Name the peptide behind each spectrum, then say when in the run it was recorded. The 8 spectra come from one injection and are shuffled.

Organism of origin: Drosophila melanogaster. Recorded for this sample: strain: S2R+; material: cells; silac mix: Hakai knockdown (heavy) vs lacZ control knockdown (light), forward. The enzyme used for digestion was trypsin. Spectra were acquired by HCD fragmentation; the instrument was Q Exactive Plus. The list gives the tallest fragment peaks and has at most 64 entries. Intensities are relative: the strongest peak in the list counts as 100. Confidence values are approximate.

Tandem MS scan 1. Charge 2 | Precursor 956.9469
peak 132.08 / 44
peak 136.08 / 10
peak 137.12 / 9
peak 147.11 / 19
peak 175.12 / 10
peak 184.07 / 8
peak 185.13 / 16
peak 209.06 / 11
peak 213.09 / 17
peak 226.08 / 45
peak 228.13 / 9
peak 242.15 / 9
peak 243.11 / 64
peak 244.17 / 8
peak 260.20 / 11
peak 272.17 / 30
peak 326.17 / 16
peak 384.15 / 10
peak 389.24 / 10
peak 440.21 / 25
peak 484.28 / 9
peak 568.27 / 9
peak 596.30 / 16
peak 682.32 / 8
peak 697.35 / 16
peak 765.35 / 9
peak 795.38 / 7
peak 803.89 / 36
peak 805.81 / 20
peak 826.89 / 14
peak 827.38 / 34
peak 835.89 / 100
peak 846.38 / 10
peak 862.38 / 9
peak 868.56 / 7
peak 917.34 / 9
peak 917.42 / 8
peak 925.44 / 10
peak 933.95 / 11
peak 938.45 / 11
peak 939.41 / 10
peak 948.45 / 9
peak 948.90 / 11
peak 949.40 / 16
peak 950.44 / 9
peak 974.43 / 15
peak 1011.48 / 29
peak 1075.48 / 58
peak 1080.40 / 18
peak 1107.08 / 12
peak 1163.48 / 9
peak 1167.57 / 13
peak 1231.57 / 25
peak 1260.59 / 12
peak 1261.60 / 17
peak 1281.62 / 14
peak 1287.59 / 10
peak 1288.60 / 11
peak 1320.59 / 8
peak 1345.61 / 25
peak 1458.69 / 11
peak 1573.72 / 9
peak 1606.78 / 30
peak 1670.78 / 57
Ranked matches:
1. NQPDLNGVTQM[+15.9949]YM[+15.9949]ELK, 99%
Assigned peaks: imm. Y = 136.08, y1 = 147.11, int. PD = 213.09, b2-NH3 = 226.08, int. LN = 228.13, b2 = 243.11, y2 = 260.20, int. PDL = 326.17, y3 = 389.24, int. PDLN = 440.21, b5 = 568.27, int. PDLNGV = 596.30, b6 = 682.32, y14-CH4SO^2 = 803.89, y14-H2O^2 = 826.89, y14-NH3^2 = 827.38, y14^2 = 835.89, y6 = 846.38, y7 = 974.43, y8-CH4SO = 1011.48, y8 = 1075.48, y10-CH4SO = 1167.57, y10 = 1231.57, y11 = 1345.61, y12 = 1458.69, y13 = 1573.72, y14-CH4SO = 1606.78, y14 = 1670.78
RT (min): 91.0

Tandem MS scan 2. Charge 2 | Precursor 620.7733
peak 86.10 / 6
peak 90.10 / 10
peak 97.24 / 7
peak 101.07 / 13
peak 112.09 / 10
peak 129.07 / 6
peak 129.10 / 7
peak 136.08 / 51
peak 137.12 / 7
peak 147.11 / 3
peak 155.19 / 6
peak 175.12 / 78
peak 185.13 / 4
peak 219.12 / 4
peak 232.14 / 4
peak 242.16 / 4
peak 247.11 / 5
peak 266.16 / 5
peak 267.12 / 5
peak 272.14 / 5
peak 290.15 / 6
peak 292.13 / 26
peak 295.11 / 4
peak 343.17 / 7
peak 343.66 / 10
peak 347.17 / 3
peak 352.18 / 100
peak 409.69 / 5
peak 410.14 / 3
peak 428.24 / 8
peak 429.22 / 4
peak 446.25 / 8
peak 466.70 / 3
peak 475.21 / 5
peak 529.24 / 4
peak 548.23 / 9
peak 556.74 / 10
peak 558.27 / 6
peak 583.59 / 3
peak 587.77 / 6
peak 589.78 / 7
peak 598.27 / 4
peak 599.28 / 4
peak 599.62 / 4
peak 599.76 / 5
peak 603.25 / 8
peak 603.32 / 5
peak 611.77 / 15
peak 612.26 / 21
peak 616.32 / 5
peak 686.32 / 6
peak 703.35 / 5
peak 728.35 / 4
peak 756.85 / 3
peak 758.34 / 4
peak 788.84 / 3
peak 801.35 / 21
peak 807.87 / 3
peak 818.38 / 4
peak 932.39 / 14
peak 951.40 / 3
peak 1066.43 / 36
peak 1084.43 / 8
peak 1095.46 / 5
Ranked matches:
1. GAYMDQERDR, 99%
Assigned peaks: a2 = 101.07, imm. R-NH3 = 112.09, b2 = 129.07, imm. Y = 136.08, y1 = 175.12, int. YM-CO = 267.12, y2-H2O = 272.14, y2 = 290.15, b3 = 292.13, int. YM = 295.11, y5-H2O^2 = 343.17, y5-NH3^2 = 343.66, y5^2 = 352.18, y6^2 = 409.69, int. YMD = 410.14, y3-H2O = 428.24, y3-NH3 = 429.22, y3 = 446.25, y7-NH3^2 = 466.70, y7^2 = 475.21, int. DQER = 529.24, y8-NH3^2 = 548.23, y8^2 = 556.74, y4-NH3 = 558.27, parent-H2O^2 = 611.77, parent-NH3^2 = 612.26, y5-NH3 = 686.32, y5 = 703.35, y6-NH3 = 801.35, y6 = 818.38, y7-NH3 = 932.39, b8 = 951.40, b9 = 1066.43, y8-NH3 = 1095.46
RT (min): 18.9

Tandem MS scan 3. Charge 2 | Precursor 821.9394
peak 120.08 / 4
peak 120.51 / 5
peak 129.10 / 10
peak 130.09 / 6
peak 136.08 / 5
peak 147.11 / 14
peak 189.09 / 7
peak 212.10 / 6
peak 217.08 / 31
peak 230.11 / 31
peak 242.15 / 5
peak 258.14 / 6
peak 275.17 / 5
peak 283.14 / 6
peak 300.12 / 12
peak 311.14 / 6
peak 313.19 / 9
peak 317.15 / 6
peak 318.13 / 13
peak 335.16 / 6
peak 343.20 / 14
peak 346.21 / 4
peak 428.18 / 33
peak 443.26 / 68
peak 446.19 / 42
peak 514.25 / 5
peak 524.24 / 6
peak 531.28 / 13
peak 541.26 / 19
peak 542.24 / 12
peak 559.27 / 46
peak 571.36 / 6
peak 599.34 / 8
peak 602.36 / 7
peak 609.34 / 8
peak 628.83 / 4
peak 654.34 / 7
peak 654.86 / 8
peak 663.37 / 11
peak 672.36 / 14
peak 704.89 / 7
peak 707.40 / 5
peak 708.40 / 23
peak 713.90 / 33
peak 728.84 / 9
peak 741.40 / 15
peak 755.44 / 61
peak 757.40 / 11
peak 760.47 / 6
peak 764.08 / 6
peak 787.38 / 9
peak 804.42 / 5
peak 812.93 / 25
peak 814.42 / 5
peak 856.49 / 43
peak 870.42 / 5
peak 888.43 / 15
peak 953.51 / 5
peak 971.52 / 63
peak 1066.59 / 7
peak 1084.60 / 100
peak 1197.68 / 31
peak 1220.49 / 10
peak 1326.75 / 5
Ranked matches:
1. SETQILDTPSKPAQK, 99%
Assigned peaks: y1-H2O = 129.10, y1-NH3 = 130.09, y1 = 147.11, a2 = 189.09, int. TQ-H2O = 212.10, b2 = 217.08, int. TQ = 230.11, int. QI = 242.15, y2-NH3 = 258.14, y2 = 275.17, b3-H2O = 300.12, int. PSK = 313.19, b3 = 318.13, int. TQI = 343.20, y3 = 346.21, b4-H2O = 428.18, y4 = 443.26, b4 = 446.19, a5 = 531.28, b5-H2O = 541.26, b5-NH3 = 542.24, b5 = 559.27, y5 = 571.36, y11^2 = 599.34, int. PSKPAQ = 609.34, b6-H2O = 654.34, y12-NH3^2 = 654.86, y12^2 = 663.37, b6 = 672.36, y13-H2O^2 = 704.89, y13^2 = 713.90, y7 = 755.44, b7 = 787.38, parent-H2O^2 = 812.93, y8 = 856.49, b8-H2O = 870.42, b8 = 888.43, y9-H2O = 953.51, y9 = 971.52, y10-H2O = 1066.59, y10 = 1084.60, y11 = 1197.68
RT (min): 41.7

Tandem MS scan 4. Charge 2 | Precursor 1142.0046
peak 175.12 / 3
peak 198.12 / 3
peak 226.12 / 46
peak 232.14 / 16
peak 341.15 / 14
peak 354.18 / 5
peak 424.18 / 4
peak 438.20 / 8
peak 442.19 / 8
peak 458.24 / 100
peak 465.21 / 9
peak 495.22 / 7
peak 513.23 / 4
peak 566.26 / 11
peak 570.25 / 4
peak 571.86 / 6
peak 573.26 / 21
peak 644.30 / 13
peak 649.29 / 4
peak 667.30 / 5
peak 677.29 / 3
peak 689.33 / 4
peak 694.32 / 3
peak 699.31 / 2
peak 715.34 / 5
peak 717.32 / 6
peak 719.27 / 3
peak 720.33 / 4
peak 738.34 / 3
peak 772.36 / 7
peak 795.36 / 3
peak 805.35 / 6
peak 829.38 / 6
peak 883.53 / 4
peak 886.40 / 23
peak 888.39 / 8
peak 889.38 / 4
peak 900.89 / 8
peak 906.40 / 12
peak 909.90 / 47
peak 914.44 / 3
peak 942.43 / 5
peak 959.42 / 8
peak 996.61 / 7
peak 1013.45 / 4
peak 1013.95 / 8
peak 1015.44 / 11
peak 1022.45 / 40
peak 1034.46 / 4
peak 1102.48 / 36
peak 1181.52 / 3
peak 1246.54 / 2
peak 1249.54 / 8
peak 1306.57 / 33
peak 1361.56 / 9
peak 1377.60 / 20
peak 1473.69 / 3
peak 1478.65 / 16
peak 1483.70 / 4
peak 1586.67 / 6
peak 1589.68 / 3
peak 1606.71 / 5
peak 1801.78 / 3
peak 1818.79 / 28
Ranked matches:
1. [-17.0265]-QQPQPDQTAGFSEGGGAADPEGR, 99%
Assigned peaks: y1 = 175.12, int. QP-CO = 198.12, int. QP = 226.12, y2 = 232.14, int. QPD = 341.15, int. QPQ = 354.18, int. PQPD = 438.20, int. PDQT = 442.19, y4 = 458.24, b4 = 465.21, int. PDQTA = 513.23, int. PQPDQ = 566.26, int. PDQTAG = 570.25, y5 = 573.26, y6 = 644.30, a6 = 649.29, int. PQPDQT = 667.30, b6 = 677.29, y7 = 715.34, y8 = 772.36, b7 = 805.35, y9 = 829.38, y10 = 886.40, b8-H2O = 888.39, y19-H2O^2 = 900.89, b8 = 906.40, y19^2 = 909.90, b9-H2O = 959.42, y21-H2O^2 = 1013.45, y21-NH3^2 = 1013.95, y11 = 1015.44, y21^2 = 1022.45, b10 = 1034.46, y12 = 1102.48, b11 = 1181.52, y13 = 1249.54, y14 = 1306.57, y15 = 1377.60, y16 = 1478.65, y17-NH3 = 1589.68, y17 = 1606.71, y19-NH3 = 1801.78, y19 = 1818.79
RT (min): 74.3

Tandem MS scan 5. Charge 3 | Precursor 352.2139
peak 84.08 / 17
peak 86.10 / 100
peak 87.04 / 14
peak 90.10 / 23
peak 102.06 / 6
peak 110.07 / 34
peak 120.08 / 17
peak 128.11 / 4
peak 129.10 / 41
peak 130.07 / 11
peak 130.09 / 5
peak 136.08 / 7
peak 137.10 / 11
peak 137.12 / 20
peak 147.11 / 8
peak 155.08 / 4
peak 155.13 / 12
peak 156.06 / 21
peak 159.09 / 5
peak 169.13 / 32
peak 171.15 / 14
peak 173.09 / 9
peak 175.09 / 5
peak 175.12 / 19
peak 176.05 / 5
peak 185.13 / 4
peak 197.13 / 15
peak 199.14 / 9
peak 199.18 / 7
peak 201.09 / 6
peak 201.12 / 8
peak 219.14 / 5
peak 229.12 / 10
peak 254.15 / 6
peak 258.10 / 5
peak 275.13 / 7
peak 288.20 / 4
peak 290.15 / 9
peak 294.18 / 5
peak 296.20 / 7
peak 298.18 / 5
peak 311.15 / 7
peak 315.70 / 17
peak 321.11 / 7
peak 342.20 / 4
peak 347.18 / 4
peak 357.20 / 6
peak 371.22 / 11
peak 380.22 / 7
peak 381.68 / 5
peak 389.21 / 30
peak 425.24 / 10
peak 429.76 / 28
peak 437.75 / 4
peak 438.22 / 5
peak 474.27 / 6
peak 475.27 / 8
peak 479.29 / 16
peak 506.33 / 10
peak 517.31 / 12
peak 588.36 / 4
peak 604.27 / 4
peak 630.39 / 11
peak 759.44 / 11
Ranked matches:
1. PVVELKVDR, 99%
Assigned peaks: imm. K-NH3 = 84.08, imm. L/I = 86.10, imm. E = 102.06, a2 = 169.13, int. VV-CO = 171.15, y1 = 175.12, b2 = 197.13, int. VV = 199.14, int. VE-CO = 201.12, int. VE = 229.12, y2 = 290.15, b3 = 296.20, y5^2 = 315.70, int. VEL = 342.20, y6-H2O^2 = 371.22, y6^2 = 380.22, y3 = 389.21, b4 = 425.24, y7^2 = 429.76, y8^2 = 479.29, y4 = 517.31, y5 = 630.39, y6 = 759.44
RT (min): 50.6

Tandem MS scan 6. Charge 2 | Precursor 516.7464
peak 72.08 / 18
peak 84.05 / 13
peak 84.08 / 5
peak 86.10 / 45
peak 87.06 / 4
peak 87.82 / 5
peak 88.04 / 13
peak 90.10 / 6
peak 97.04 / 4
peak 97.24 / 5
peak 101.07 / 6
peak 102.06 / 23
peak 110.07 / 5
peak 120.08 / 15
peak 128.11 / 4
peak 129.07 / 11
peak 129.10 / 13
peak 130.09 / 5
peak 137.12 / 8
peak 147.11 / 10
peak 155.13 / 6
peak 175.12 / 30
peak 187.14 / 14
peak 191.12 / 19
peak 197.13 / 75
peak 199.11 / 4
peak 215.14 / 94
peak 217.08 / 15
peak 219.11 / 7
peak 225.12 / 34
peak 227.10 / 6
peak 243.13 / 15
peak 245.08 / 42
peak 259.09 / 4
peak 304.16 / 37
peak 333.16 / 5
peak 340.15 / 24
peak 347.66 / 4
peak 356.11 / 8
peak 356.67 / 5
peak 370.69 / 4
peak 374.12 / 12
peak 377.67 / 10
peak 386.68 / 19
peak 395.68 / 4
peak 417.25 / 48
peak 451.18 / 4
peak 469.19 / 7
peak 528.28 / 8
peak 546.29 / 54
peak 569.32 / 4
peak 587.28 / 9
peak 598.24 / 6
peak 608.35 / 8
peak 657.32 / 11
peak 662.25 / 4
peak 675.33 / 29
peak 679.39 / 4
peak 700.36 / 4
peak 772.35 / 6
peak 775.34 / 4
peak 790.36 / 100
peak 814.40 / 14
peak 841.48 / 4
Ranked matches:
1. EIDEELER, 99%
Assigned peaks: imm. E-H2O = 84.05, imm. L/I = 86.10, imm. D = 88.04, a1 = 102.06, y1 = 175.12, a2 = 215.14, int. DE-CO = 217.08, b2-H2O = 225.12, b2 = 243.13, int. DE = 245.08, int. EE = 259.09, y2 = 304.16, b3-H2O = 340.15, int. DEE-H2O = 356.11, int. DEE = 374.12, y6-H2O^2 = 386.68, y6^2 = 395.68, y3 = 417.25, b4-H2O = 469.19, y4-H2O = 528.28, y4 = 546.29, b5-H2O = 598.24, y5-H2O = 657.32, y5 = 675.33, y6-H2O = 772.35, y6 = 790.36
RT (min): 43.2

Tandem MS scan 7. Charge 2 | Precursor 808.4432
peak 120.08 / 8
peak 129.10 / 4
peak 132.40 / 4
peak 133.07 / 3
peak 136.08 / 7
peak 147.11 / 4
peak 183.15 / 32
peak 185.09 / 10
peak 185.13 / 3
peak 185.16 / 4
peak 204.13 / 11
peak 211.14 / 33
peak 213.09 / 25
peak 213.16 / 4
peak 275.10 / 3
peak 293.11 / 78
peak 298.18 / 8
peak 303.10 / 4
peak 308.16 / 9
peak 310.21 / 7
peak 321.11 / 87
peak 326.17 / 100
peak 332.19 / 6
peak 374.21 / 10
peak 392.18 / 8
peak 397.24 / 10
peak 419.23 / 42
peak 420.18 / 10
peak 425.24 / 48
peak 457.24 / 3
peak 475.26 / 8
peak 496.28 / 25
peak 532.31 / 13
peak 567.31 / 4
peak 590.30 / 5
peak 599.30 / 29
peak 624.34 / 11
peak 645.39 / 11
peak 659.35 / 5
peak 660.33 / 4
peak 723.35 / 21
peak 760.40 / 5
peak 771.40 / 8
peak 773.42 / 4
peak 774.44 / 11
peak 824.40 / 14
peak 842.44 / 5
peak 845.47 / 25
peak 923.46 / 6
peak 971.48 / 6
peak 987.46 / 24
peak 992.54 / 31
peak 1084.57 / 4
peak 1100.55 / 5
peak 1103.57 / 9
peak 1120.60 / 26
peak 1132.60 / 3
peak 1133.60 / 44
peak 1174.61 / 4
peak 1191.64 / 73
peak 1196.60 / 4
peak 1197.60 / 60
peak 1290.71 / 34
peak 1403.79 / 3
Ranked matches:
1. DPIVAQFAELISQGK, 99%
Assigned peaks: imm. F = 120.08, y1-H2O = 129.10, y1 = 147.11, int. PI-CO = 183.15, a2 = 185.09, int. IV-CO = 185.16, y2 = 204.13, int. PI = 211.14, b2 = 213.09, int. IV = 213.16, a3 = 298.18, b3-H2O = 308.16, int. PIV = 310.21, b3 = 326.17, y3 = 332.19, a4 = 397.24, y4 = 419.23, b4 = 425.24, b5 = 496.28, y5 = 532.31, b6 = 624.34, y6 = 645.39, b7 = 771.40, y7 = 774.44, b8 = 842.44, y8 = 845.47, b9 = 971.48, y9 = 992.54, b10 = 1084.57, y10-NH3 = 1103.57, y10 = 1120.60, y11-NH3 = 1174.61, y11 = 1191.64, y12 = 1290.71, y13 = 1403.79
RT (min): 152.9

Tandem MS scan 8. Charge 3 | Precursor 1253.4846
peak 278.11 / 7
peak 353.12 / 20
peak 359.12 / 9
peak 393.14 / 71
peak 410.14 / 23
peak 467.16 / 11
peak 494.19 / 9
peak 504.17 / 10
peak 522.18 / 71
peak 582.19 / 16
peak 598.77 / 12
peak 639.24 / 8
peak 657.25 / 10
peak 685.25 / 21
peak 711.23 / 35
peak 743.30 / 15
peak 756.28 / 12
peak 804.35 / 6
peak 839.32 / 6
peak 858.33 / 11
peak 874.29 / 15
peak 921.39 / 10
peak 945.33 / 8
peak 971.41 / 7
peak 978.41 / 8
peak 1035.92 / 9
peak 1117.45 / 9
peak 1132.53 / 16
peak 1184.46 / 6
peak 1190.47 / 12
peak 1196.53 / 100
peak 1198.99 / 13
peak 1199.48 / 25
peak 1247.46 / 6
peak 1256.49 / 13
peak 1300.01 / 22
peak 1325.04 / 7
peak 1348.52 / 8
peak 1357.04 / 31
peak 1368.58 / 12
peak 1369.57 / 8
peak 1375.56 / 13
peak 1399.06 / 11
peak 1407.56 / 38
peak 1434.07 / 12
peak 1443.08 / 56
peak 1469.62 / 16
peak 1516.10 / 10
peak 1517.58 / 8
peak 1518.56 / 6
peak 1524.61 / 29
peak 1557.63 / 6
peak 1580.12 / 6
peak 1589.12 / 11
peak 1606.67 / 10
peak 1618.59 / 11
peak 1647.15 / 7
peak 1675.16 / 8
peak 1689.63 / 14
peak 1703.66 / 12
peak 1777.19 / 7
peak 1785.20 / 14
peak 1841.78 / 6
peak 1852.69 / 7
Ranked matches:
1. [+42.0106]-M[+15.9949]YGGDEYATNSDYYDDYAHTGDPQLDM[+15.9949]EYER, 99%
Assigned peaks: int. YGG = 278.11, b2 = 353.12, int. GGDE = 359.12, int. YGGD = 393.14, b3 = 410.14, b4 = 467.16, b5 = 582.19, y9^2 = 598.77, b6 = 711.23, y5 = 743.30, y6 = 858.33, b7 = 874.29, b8 = 945.33, y7 = 971.41, y16^2 = 978.41, y17^2 = 1035.92, y18^2 = 1117.45, y9-CH4SO = 1132.53, y19-NH3^2 = 1190.47, y9 = 1196.53, y19^2 = 1198.99, y19^2 13C = 1199.48, b11 = 1247.46, y20^2 = 1256.49, y21^2 = 1300.01, y22-CH4SO^2 = 1325.04, y22-NH3^2 = 1348.52, y22^2 = 1357.04, y11 = 1368.58, y23-CH4SO^2 = 1375.56, y23-NH3^2 = 1399.06, y23^2 = 1407.56, y24-H2O^2 = 1434.07, y24^2 = 1443.08, y12 = 1469.62, y25-NH3^2 = 1516.10, y25^2 = 1524.61, y26-H2O^2 = 1580.12, y26^2 = 1589.12, y13 = 1606.67, y28^2 = 1675.16, y29^2 = 1703.66, y30^2 = 1785.20
RT (min): 110.4